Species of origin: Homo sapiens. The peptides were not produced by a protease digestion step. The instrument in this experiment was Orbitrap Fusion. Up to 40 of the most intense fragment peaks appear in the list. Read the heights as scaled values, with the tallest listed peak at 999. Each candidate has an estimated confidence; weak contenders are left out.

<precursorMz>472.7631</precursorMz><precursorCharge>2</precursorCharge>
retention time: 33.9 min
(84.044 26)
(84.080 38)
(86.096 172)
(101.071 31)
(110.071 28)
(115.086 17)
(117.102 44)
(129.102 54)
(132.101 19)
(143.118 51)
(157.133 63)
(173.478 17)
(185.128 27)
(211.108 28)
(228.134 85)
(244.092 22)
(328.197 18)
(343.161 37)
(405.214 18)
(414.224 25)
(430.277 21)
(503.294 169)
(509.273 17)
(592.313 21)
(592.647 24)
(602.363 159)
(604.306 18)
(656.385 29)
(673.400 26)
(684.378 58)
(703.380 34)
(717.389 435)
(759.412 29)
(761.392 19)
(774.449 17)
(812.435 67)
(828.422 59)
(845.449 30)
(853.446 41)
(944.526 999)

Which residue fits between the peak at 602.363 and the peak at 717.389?
Subtraction gives 115.026, which matches the residue mass of aspartate (D) (115.027).

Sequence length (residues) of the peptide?
The peptide is 9 residues long.

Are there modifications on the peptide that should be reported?
Negative.

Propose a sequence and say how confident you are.
VQDVGTRGL
Estimated probability: 0.99

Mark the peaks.
84.044 = Q-NH3 immonium; 86.096 = L/I immonium; 101.071 = Q immonium; 132.101 = y1; 211.108 = b2-NH3; 228.134 = b2; 328.197 = y3-NH3; 343.161 = b3; 414.224 = y8-H2O 2+; 503.294 = y5; 602.363 = y6; 717.389 = y7; 828.422 = y8-NH3; 845.449 = y8

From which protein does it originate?
Protocadherin-16 (DCHS1, Q96JQ0), residues 988 to 996.